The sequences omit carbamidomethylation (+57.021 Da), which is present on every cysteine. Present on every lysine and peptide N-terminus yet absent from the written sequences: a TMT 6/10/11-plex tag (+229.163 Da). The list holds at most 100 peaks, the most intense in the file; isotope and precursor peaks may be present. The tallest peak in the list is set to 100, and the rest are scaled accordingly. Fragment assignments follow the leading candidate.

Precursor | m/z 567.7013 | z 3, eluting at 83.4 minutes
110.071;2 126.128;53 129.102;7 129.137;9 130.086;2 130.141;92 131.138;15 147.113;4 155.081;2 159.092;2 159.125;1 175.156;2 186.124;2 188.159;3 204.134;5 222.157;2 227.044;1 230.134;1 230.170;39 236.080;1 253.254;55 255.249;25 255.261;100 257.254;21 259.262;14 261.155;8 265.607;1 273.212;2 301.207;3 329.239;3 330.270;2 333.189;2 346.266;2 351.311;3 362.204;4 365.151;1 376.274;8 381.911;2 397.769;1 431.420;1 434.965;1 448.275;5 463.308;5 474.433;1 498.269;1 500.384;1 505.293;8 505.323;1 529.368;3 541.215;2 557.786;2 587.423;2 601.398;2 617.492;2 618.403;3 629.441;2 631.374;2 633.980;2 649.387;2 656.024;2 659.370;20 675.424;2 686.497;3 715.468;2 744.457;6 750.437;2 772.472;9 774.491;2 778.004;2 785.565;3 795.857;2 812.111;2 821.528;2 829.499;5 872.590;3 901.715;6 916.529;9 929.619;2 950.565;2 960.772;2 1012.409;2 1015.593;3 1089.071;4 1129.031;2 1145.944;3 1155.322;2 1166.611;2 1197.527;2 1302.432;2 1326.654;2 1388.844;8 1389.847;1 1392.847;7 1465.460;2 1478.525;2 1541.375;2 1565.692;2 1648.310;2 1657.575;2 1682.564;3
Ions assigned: 130.141 [reporter ion], 126.128 [reporter ion], 230.170 [whole tag], 131.138 [reporter ion], 916.529 [y7+], 129.137 [reporter ion], 772.472 [y5+], 376.274 [y1+], 829.499 [y6+], 618.403 [y3+], 329.239 [b1+], 1015.593 [y8+], 785.565 [b3+], 872.590 [b4+], 686.497 [b2+], 929.619 [b5+], 675.424 [y4+], 505.323 [y2+]
Candidate: VKVSGPGLEK
ID confidence: very likely, 90%
Could also be: none
Monoisotopic mass: 1700.0805 Da; Precursor mass error: +0.9 ppm; Explained intensity: 38%; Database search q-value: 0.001; From protein: Calponin-homology (CH) domain-containing protein (MGAL_10B092334B, A0A8B6CEG0); Measured neutral mass: 1700.082 Da

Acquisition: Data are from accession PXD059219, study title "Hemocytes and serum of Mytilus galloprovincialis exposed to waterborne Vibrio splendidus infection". The origin of the sample is Mytilus galloprovincialis. Recorded for this sample: run type: fraction series; material: hemocytes; tmt mix: 5 control and 5 Vibrio splendidus infected pools; fraction: high pH fraction 7. Proteolysis: trypsin. Which instrument? LTQ Orbitrap Elite.